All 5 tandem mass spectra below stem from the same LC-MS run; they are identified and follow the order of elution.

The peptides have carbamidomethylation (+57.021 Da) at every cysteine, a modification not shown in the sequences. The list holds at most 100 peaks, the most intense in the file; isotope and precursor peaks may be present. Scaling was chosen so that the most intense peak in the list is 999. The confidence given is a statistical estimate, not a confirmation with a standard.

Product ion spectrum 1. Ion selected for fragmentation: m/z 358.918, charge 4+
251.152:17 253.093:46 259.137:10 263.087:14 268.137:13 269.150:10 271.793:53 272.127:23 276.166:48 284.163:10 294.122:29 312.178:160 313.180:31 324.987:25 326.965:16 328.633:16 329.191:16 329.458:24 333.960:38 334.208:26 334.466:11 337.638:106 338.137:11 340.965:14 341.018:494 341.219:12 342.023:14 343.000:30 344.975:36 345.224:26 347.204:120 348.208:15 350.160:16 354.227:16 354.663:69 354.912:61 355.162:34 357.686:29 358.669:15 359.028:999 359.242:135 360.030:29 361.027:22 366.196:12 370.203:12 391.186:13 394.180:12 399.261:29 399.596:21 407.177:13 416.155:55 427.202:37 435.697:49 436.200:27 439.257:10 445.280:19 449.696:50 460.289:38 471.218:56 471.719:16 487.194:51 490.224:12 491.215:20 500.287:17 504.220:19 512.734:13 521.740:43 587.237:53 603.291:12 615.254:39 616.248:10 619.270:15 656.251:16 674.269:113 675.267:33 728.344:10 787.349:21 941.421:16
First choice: KMMTAT(-h2o)LSCDHR
Confidence: 0.90
Theoretical neutral mass: 1431.6421 Da | Share of listed intensity explained: 26%
Ions assigned:
* 284.163 = int. T(-h2o)LS
* 294.122 = y4^2
* 312.178 = y2
* 313.180 = y2 13C
* 328.633 = y5-H2O^2
* 337.638 = y5^2
* 338.137 = y5^2 13C
* 354.663 = precursor-NH3^4
* 354.912 = precursor-NH3^4 13C
* 355.162 = precursor-NH3^4 13C2
* 391.186 = b3
* 394.180 = y6^2
* 427.202 = y3
* 435.697 = y7^2
* 436.200 = y7^2 13C
* 471.218 = y8^2
* 471.719 = y8^2 13C
* 512.734 = y9-H2O^2
* 521.740 = y9^2
* 587.237 = y4
* 674.269 = y5
* 675.267 = y5 13C
* 787.349 = y6
* 941.421 = y8

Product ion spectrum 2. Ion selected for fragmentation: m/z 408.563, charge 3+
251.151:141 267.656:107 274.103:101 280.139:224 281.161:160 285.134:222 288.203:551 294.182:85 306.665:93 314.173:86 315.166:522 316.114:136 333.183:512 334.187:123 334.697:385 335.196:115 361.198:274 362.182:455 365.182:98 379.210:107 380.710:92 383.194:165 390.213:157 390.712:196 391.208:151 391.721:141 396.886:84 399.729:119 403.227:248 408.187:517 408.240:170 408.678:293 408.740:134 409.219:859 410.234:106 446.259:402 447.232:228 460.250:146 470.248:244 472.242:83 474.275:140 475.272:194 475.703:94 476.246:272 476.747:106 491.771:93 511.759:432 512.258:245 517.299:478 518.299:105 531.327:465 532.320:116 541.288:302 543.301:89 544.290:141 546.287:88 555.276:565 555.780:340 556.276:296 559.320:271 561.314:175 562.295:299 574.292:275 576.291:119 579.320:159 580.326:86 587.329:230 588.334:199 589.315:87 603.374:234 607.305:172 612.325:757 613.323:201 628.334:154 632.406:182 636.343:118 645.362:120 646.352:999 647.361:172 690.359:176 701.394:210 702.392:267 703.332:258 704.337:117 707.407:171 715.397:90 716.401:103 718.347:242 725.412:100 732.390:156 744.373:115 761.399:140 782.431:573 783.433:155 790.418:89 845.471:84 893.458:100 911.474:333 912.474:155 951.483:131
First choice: QLHLSQALEGK
Confidence: 0.99
Theoretical neutral mass: 1222.6670 Da | Share of listed intensity explained: 24%
Ions assigned:
* 281.161 = b5-H2O^2
* 314.173 = y6-H2O^2
* 315.166 = y3-H2O
* 333.183 = y3
* 334.187 = y3 13C
* 361.198 = b3-H2O
* 362.182 = b3-NH3
* 379.210 = b3
* 380.710 = b7-H2O^2
* 446.259 = y4
* 474.275 = b4-H2O
* 475.272 = b4-NH3
* 491.771 = y9^2
* 517.299 = y5
* 518.299 = y5 13C
* 561.314 = b5-H2O
* 562.295 = b5-NH3
* 579.320 = b5
* 580.326 = b5 13C
* 628.334 = y6-NH3
* 645.362 = y6
* 690.359 = b6-NH3
* 732.390 = y7
* 761.399 = b7-NH3
* 845.471 = y8

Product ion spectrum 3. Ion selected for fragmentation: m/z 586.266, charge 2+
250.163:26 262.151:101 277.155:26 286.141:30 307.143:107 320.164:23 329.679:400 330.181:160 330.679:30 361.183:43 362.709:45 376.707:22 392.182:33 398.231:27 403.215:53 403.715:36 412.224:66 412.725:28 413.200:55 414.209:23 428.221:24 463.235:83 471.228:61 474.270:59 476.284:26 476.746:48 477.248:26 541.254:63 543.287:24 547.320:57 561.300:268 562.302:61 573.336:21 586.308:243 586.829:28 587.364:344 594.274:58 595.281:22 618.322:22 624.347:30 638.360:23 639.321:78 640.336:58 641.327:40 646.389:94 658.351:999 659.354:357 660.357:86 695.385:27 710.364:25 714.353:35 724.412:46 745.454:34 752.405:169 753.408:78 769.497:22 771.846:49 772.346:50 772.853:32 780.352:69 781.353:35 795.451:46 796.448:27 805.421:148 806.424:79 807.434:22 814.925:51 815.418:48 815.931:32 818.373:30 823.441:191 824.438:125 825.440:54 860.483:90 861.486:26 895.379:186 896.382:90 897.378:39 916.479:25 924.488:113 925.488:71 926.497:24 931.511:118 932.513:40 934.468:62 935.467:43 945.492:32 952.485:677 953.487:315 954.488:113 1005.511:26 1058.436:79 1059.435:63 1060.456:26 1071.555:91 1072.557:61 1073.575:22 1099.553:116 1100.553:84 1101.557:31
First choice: IYDWMGVCK
Confidence: 0.90
Theoretical neutral mass: 1170.5202 Da | Share of listed intensity explained: 10%
Ions assigned:
* 277.155 = b2
* 307.143 = y2
* 392.182 = b3
* 463.235 = y4
* 594.274 = y5
* 595.281 = y5 13C
* 780.352 = y6
* 781.353 = y6 13C
* 895.379 = y7
* 896.382 = y7 13C
* 897.378 = y7 13C2
* 1058.436 = y8
* 1059.435 = y8 13C

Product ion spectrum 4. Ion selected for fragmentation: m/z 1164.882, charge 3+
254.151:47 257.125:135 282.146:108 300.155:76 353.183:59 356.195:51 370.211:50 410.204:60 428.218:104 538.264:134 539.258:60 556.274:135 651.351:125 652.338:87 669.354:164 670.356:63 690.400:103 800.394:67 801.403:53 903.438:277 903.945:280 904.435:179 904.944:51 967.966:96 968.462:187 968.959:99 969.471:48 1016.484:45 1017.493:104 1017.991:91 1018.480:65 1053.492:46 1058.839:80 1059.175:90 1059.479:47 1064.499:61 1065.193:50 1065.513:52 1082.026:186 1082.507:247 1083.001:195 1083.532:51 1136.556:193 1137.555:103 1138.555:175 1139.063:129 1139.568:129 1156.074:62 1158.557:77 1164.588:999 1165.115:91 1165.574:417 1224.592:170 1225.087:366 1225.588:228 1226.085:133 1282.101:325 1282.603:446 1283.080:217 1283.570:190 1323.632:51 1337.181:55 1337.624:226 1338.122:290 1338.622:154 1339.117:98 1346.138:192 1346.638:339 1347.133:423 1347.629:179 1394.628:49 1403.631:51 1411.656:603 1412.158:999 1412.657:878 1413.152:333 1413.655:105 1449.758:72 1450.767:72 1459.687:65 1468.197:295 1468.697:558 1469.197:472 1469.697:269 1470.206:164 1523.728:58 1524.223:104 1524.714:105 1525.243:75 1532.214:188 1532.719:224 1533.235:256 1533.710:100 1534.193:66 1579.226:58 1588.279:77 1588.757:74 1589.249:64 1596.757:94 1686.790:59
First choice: EAVQQLMQDGDIEVEPMRVADAEMDLSAIMR selected as M+2
Confidence: 0.99
Theoretical neutral mass: 3489.6248 Da | Share of listed intensity explained: 73%
Ions assigned:
* 257.125 = int. QQ
* 282.146 = b3-H2O
* 300.155 = b3
* 356.195 = int. VQQ
* 370.211 = int. QQL
* 410.204 = b4-H2O
* 428.218 = b4
* 538.264 = b5-H2O
* 539.258 = b5-NH3
* 556.274 = b5
* 651.351 = b6-H2O
* 652.338 = b6-NH3
* 669.354 = b6
* 670.356 = b6 13C
* 690.400 = y6
* 800.394 = b7
* 801.403 = b7 13C
* 903.438 = y16^2
* 903.945 = y16^2 13C
* 967.966 = y17^2
* 968.462 = y17^2 13C
* 968.959 = y17^2 13C2
* 1017.493 = y18^2
* 1017.991 = y18^2 13C
* 1064.499 = y28^3
* 1082.026 = y19^2
* 1082.507 = b10-H2O
* 1136.556 = y10
* 1137.555 = y10 13C
* 1138.555 = y20^2
* 1139.063 = y20^2 13C
* 1139.568 = y20^2 13C2
* 1158.557 = precursor-NH3^3
* 1224.592 = y22^2
* 1225.087 = y22^2 13C
* 1225.588 = y22^2 13C2
* 1226.085 = y22^2 13C3
* 1282.101 = y23^2
* 1282.603 = y23^2 13C
* 1337.624 = y24-NH3^2
* 1338.122 = y24-NH3^2 13C
* 1338.622 = y24-NH3^2 13C2
* 1339.117 = y24-NH3^2 13C3
* 1346.138 = y24^2
* 1346.638 = y24^2 13C
* 1347.133 = y24^2 13C2
* 1347.629 = y24^2 13C3
* 1411.656 = y25^2
* 1412.158 = y25^2 13C
* 1412.657 = y25^2 13C2
* 1413.152 = y25^2 13C3
* 1459.687 = y26-NH3^2
* 1468.197 = y26^2
* 1468.697 = y26^2 13C
* 1469.197 = y26^2 13C2
* 1469.697 = y26^2 13C3
* 1523.728 = y27-NH3^2
* 1524.223 = y27-NH3^2 13C
* 1524.714 = y27-NH3^2 13C2
* 1532.214 = y27^2
* 1532.719 = y27^2 13C

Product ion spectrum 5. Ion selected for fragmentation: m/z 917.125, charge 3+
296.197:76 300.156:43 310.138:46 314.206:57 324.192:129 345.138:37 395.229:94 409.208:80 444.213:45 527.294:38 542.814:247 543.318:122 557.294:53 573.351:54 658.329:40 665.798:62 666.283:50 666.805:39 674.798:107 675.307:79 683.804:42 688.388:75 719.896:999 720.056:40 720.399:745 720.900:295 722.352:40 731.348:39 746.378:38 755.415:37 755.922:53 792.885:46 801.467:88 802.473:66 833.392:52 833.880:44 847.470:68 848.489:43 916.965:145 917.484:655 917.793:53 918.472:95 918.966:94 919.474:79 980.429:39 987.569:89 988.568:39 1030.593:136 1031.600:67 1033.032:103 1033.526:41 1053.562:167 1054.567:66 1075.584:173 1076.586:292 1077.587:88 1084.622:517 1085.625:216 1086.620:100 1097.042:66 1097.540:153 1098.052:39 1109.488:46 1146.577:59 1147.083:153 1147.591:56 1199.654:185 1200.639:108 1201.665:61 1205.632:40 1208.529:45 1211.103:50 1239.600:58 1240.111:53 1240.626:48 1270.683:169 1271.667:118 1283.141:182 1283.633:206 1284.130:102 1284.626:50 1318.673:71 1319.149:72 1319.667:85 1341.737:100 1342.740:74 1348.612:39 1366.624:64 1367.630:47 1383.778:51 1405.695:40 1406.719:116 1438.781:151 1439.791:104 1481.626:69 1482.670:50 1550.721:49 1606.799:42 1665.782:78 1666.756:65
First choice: IASGEVENLGDASTLADPSVLDELLAK + a sodium ion in place of a proton (+21.982 Da) (site open)
Confidence: 0.90
Ions assigned:
* 300.156 = int. LAD
* 314.206 = y3-NH3
* 345.138 = int. ASGE
* 542.814 = y10^2
* 543.318 = y10^2 13C
* 557.294 = b6
* 573.351 = y5
* 688.388 = y6
* 801.467 = y7
* 802.473 = y7 13C
* 987.569 = y9
* 988.568 = y9 13C
* 1084.622 = y10
* 1085.625 = y10 13C
* 1086.620 = y10 13C2
* 1097.042 = y21^2
* 1097.540 = y21^2 13C
* 1146.577 = y22^2
* 1147.083 = y22^2 13C
* 1147.591 = y22^2 13C2
* 1199.654 = y11
* 1211.103 = y23^2
* 1239.600 = y24^2
* 1240.111 = y24^2 13C
* 1270.683 = y12
* 1283.141 = y25^2
* 1283.633 = y25^2 13C
* 1284.130 = y25^2 13C2
* 1284.626 = y25^2 13C3
* 1318.673 = y26^2
* 1348.612 = b14-H2O
* 1366.624 = b14
* 1367.630 = b14 13C
* 1383.778 = y13
* 1550.721 = b16
* 1665.782 = b17

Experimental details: Organism(s): Myxococcus xanthus DK 1622. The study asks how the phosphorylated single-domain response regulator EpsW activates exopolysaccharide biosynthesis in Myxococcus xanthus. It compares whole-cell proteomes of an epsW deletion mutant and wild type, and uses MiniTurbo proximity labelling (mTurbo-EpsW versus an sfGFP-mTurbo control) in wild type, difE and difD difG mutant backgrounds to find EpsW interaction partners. Conditions of this sample: strain: DK1622 background; material: cells. Digestion of the proteins employed trypsin. Instrument = Orbitrap Exploris 480; fragmentation = HCD.